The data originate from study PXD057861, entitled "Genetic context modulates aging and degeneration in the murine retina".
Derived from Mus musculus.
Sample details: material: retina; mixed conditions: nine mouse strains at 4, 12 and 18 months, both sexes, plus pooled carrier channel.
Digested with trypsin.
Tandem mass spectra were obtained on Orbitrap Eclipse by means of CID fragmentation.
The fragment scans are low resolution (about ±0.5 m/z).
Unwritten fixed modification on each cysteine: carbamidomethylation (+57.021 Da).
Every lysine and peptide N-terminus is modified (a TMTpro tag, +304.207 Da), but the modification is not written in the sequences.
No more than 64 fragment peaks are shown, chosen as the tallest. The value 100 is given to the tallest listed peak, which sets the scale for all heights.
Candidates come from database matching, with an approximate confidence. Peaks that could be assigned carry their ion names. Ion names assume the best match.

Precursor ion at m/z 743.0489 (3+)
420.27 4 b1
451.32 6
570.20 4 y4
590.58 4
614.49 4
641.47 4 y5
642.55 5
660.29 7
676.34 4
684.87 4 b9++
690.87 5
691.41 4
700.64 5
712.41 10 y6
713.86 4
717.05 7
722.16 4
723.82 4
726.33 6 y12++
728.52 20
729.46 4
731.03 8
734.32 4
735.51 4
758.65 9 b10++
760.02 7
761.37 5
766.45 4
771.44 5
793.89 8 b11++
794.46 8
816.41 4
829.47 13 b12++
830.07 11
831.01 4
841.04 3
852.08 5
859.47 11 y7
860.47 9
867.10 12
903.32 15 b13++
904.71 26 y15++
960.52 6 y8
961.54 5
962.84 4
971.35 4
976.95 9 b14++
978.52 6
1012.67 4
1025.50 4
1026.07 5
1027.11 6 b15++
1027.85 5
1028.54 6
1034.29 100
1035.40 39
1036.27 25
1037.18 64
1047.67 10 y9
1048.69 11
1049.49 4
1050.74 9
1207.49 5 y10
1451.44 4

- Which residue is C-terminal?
  Arginine [R].

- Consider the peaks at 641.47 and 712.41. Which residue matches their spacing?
  Gap 70.94: alanine (A), residue mass 71.04.

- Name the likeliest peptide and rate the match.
  DRTVPFCSTFAAFFTR
Probability correct: 99%
Alternatives: n/a